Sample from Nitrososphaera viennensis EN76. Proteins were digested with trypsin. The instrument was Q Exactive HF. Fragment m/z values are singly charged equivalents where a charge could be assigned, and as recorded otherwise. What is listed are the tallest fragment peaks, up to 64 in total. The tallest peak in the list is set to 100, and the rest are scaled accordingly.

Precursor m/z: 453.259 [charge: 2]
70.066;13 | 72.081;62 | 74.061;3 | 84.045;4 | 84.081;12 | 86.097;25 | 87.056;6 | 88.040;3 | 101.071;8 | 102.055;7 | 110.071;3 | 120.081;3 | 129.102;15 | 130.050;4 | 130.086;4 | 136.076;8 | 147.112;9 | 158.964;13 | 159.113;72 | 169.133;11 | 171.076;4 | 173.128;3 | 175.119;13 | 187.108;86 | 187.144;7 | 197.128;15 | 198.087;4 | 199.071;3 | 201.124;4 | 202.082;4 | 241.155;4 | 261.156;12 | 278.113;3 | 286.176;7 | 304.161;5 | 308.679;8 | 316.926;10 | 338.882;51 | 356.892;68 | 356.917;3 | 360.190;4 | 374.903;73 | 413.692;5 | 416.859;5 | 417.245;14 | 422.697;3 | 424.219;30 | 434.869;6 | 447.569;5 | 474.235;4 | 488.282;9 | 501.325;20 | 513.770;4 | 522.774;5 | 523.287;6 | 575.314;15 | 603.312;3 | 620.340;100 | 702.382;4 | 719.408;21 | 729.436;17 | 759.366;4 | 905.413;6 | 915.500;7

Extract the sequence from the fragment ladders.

Precursor (2+) at m/z 453.259: neutral mass 904.503 Da.

Start at 19.018 (water plus a proton) and follow the y series from the C-terminus:
y1 147.112: +128.094 = K
y2 261.156: +114.044 = N
y3 424.219: +163.063 = Y
y4 523.287: +99.068 = V
y5 620.340: +97.053 = P
y6 719.408: +99.068 = V
Subtracting the last y ion from MH+: 186.10 = a gap (could be S + V, in either order)

b series from the N-terminal end, starting value H+ (1.007):
b2 187.108: +186.101 = a gap (could be S + V, in either order)
b3 286.176: +99.068 = V

What the steps support is {186.101}VPVYNK; they leave the rest open.

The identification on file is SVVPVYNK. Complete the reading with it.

Gap 186.101 -> SV (186.100)
Whole peptide: calculated 904.502 Da, measured 904.503.

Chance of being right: 0.99
Explained peaks:
  70.066 imm P
  72.081 imm V
  84.081 imm K-NH3
  87.056 imm N
  129.102 y1-H2O
  130.086 y1-NH3
  136.076 imm Y
  147.112 y1
  159.113 a2
  169.133 int(VP-CO)
  187.108 b2
  197.128 int(VP)
  261.156 y2
  278.113 int(YN)
  286.176 b3
  360.190 int(PVY)
  424.219 y3
  474.235 int(PVYN)
  523.287 y4
  603.312 y5-NH3
  620.340 y5
  702.382 y6-NH3
  719.408 y6